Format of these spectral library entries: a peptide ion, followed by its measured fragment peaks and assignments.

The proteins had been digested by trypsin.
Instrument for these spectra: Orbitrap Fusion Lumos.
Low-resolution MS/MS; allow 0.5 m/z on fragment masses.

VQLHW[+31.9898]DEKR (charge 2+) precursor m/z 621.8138
(110.16) 27 <Imm-H>
(117.11) 31
(120.21) 14
(129.18) 11
(175.18) 47 <y1>
(211.17) 24 <b2-NH3>
(223.25) 9
(228.16) 100 <b2>
(251.23) 12
(303.25) 53 <y2>
(341.34) 11 <b3>
(432.29) 31 <y3>
(450.33) 12 <a4>
(451.74) 77 <y6++>
(458.26) 14
(478.31) 13 <b4>
(497.42) 14
(508.35) 72 <y7++>
(547.24) 22 <y4>
(554.93) 10
(563.65) 83
(572.36) 28 <y8++>
(577.71) 19
(589.96) 19
(591.30) 10
(600.29) 10
(604.34) 30
(605.25) 15
(612.83) 15 <p-H2O++>
(613.44) 13
(653.47) 11
(704.44) 13
(748.33) 33 <y5-NH3>
(765.41) 51 <y5>
(817.44) 11
(902.41) 87 <y6>
(903.44) 10 <y6 isotope>
(940.43) 10 <b7>
(1015.52) 79 <y7>
(1016.48) 13 <y7 isotope>
Estimated probability: 0.90

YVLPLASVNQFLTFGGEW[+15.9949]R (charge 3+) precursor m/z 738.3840
(120.07) 80 <Imm-F>
(136.11) 27 <Imm-Y>
(175.13) 17 <y1>
(183.18) 16
(187.16) 11
(211.22) 15
(221.15) 10
(235.22) 76 <a2>
(243.25) 16
(263.17) 99 <b2>
(282.22) 20 <y4++>
(341.22) 11
(342.16) 13
(351.24) 12
(358.17) 9 <b3-H2O>
(359.16) 100 <y2-H2O>
(369.30) 9
(376.26) 22 <b3>
(377.23) 21 <y2>
(429.27) 9
(468.25) 9
(544.33) 10
(554.34) 10
(563.28) 21 <y4>
(582.38) 11
(586.45) 10 <b5>
(603.21) 9 <y5-NH3>
(620.27) 76 <y5>
(657.39) 17 <b6>
(710.37) 25
(720.34) 14
(721.32) 9
(767.38) 59 <y6>
(823.50) 11
(857.45) 13
(868.37) 92 <y7>
(869.41) 10 <y7 isotope>
(981.46) 49 <y8>
(1085.56) 16 <b10>
(1128.55) 18 <y9>
Estimated probability: 0.90

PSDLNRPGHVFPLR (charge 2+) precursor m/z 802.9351
(157.17) 6
(175.18) 47 <y1>
(183.23) 7
(211.16) 9
(282.18) 5 <b3-H2O>
(300.19) 15 <b3>
(325.33) 5
(368.28) 25 <y3-NH3>
(385.30) 24 <y3>
(487.78) 10 <b9++>
(510.28) 5 <b5-NH3>
(515.34) 10 <y4-NH3>
(523.39) 5
(532.35) 11 <y4>
(540.01) 6 <y9++>
(588.41) 5
(597.04) 7 <y10++>
(610.87) 8 <b11++>
(631.52) 8 <y5>
(644.78) 8
(653.51) 100 <y11++>
(666.41) 8 <b6-NH3>
(683.42) 19 <b6>
(702.28) 6
(711.11) 10 <y12++>
(773.19) 14
(779.06) 5
(782.16) 7
(785.20) 10
(785.91) 6
(794.34) 77 <p-H2O++>
(795.34) 5
(922.59) 51 <y8>
(923.52) 11 <y8 isotope>
(974.57) 6 <b9>
(1045.61) 5 <a10>
(1073.68) 7 <b10>
(1192.62) 8
(1220.67) 12 <b11>
(1402.77) 7
Estimated probability: 0.99